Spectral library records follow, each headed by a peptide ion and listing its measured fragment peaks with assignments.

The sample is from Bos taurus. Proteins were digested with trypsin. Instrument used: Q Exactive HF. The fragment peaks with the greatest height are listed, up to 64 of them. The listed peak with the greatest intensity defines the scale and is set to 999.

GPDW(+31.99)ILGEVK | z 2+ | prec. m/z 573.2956
84.04: 125 Imm-E-18, 84.08: 221 Imm-K-17, 86.10: 999 Imm-L/I, 88.04: 51 Imm-D, 101.07: 70, 102.05: 106 Imm-E,
110.07: 83, 120.08: 368, 127.09: 661 a2, 129.10: 430 y1-18, 130.09: 222 y1-17, 136.08: 180,
143.12: 61 LG-28 internal, 146.06: 44, 147.11: 440 y1, 155.08: 425 b2, 159.09: 79 Imm-W, 169.13: 45,
171.11: 60 LG internal, 173.09: 54, 174.06: 93, 175.12: 159, 183.15: 70, 187.07: 82 GE internal,
197.13: 64, 198.12: 78, 201.12: 48 EV-28 internal, 202.05: 53, 211.14: 48, 213.09: 120 PD internal,
215.14: 59, 228.17: 71 y2-18, 229.12: 55 EV internal, 230.11: 67, 244.17: 50, 246.18: 467 y2,
252.10: 43 b3-18, 270.11: 267 b3, 276.13: 55, 287.13: 137, 300.15: 90 LGE internal, 303.57: 89,
357.21: 60 y3-18, 431.15: 71 PDW(+31.99) internal, 432.25: 457 y4, 447.19: 90 DW(+31.99)I internal, 460.19: 62 a4, 488.18: 123 b4,
531.29: 76, 544.78: 267 y9^2, 545.34: 488, 559.29: 44, 583.25: 44 b5-18, 601.26: 46 b5,
616.28: 123, 658.41: 214 y6, 709.39: 57, 710.40: 59, 729.36: 89, 749.42: 55,
850.47: 59, 859.44: 66, 876.48: 127 y7, 991.51: 268 y8
Estimated confidence: strong

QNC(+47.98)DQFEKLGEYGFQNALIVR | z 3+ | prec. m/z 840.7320
175.12: 312 y1, 177.10: 57, 187.07: 101 GE internal, 226.08: 119 b2-17, 240.13: 98, 243.11: 83 b2,
268.14: 75, 274.19: 302 y2, 276.13: 82 QF internal, 300.15: 84 LGE internal, 377.08: 54 b3-17, 387.27: 340 y3,
394.10: 50 b3, 398.24: 59, 409.15: 54, 410.13: 61, 428.25: 120 EKLG internal, 469.31: 53,
491.12: 252 b4-18, 492.10: 270 b4-17, 500.36: 292 y4, 508.14: 90, 509.13: 359 b4, 518.30: 52 FEKL internal,
526.16: 247, 557.29: 61, 571.39: 233 y5, 584.31: 60, 590.83: 79 y10^2, 591.31: 107,
602.15: 68, 603.14: 50, 619.18: 142 b5-18, 620.16: 214 b5-17, 637.19: 291 b5, 648.33: 65,
685.44: 675 y6, 704.37: 79, 739.23: 74, 766.24: 67 b6-18, 767.23: 205 b6-17, 784.25: 95 b6,
796.46: 182 y7-17, 804.45: 319 y14^2, 813.49: 655 y7, 832.41: 57, 868.96: 121 y15^2, 879.25: 64,
895.29: 60 b7-18, 896.28: 146 b7-17, 913.30: 124 b7, 924.45: 69, 925.51: 53, 942.51: 136 y16^2,
960.56: 331 y8, 998.03: 66, 998.52: 62, 1000.55: 87 y9-17, 1017.58: 999 y9, 1024.37: 51 b8-17,
1180.65: 481 y10, 1309.69: 101 y11, 1366.71: 386 y12, 1479.79: 119 y13
Estimated confidence: strong